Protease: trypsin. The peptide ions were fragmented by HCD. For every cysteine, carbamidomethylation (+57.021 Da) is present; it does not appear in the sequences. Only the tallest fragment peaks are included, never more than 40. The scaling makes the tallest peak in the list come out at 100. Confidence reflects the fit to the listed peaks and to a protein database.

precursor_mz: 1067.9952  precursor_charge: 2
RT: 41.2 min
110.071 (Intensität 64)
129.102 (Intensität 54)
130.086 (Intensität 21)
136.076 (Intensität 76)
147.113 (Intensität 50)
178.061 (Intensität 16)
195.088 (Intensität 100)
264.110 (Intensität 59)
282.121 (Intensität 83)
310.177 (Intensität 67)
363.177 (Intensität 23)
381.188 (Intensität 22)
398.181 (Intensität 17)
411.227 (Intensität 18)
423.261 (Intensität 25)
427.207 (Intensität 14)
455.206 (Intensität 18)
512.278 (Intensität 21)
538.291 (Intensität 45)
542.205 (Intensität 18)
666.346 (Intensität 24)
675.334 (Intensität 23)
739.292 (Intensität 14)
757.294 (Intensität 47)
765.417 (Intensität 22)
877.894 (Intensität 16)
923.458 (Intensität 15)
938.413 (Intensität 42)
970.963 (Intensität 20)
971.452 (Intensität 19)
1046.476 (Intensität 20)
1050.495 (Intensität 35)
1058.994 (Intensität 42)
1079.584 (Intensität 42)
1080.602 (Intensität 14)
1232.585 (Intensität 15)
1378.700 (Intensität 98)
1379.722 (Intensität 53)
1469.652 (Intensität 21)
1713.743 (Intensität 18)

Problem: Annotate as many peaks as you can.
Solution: 110.071 (imm H); 129.102 (y1-H2O); 130.086 (y1-NH3); 136.076 (imm Y); 147.113 (y1); 195.088 (b2); 264.110 (b3-H2O); 282.121 (b3); 363.177 (b4-H2O); 381.188 (b4); 423.261 (y3); 538.291 (y4); 666.346 (y5); 739.292 (b7-H2O); 757.294 (b7); 765.417 (y6); 938.413 (b16++); 970.963 (y16++); 1058.994 (parent-H2O++); 1079.584 (y8); 1378.700 (y11); 1469.652 (b13)

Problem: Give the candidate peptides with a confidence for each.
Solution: GHSVCTN[+0.9840]PSDKWVQDYIK 99%

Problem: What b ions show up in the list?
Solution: b2, b3, b4, b7, b13 and b16.

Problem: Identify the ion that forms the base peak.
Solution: You are looking at b2 at m/z 195.088, which corresponds to the first 2 residues (GH), charge 1+.